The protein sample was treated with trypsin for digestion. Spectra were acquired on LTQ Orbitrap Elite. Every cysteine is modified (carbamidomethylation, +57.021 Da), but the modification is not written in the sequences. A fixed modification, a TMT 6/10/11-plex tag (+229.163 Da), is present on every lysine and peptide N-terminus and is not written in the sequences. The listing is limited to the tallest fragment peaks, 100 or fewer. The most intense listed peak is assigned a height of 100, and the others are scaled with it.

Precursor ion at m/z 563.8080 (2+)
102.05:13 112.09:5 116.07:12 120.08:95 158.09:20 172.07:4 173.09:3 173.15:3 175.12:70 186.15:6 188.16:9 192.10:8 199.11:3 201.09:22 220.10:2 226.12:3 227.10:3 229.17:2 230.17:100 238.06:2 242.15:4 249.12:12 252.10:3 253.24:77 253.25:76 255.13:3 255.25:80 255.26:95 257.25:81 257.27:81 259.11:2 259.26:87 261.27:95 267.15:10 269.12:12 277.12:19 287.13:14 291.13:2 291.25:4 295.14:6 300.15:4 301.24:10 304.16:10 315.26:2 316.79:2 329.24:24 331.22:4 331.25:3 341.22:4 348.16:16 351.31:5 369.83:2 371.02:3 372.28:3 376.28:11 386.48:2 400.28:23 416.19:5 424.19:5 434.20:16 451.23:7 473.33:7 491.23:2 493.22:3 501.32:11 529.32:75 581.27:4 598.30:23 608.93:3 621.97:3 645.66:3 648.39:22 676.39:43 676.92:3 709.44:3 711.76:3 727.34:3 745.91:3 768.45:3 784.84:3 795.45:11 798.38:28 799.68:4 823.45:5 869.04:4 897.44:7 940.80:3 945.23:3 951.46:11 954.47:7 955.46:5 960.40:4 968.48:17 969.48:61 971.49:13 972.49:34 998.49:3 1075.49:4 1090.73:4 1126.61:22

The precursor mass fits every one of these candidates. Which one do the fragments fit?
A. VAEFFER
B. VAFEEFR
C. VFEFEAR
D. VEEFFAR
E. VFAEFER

A; VAEFFER. How many b and y ions match? 11 for A, 7 for B, 3 for C, 3 for D and 7 for E.

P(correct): 99%
What each peak is:
y1 +R 175.12
y2 +E 304.16
y3 +F 451.23
y4 +F 598.30
y5 +E 727.34
y6 +A 798.38
b1 +V 329.24
b2 +A 400.28
b3 +E 529.32
b4 +F 676.39
b5 +F 823.45
y1-NH3 158.09
y2-NH3 287.13
y3-NH3 434.20
y4-NH3 581.27
a1 301.24
a2 372.28
a3 501.32
a4 648.39
a5 795.45
p 1126.61
internal-AEF 348.16
internal-EFF 424.19
immonium E 102.05
immonium R-NH3 112.09
immonium F 120.08
whole tag 230.17